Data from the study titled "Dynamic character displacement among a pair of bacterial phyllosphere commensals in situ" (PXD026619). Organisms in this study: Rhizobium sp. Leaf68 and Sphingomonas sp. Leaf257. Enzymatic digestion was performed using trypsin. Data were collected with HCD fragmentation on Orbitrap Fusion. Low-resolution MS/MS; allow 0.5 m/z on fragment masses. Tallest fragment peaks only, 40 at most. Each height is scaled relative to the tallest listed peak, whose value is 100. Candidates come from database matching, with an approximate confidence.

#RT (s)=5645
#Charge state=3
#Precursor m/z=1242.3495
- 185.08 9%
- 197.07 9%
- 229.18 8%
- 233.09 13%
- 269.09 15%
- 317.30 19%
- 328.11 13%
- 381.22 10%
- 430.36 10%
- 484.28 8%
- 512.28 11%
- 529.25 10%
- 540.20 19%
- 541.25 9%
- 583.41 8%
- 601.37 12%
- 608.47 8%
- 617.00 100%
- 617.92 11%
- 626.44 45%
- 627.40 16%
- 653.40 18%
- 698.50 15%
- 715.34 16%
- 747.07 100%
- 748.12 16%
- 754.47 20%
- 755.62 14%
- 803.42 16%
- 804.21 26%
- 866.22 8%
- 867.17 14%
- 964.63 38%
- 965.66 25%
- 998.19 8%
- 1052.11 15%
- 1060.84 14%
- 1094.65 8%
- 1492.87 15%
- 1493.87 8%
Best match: unknown
Precursor neutral mass: 3724.027 Da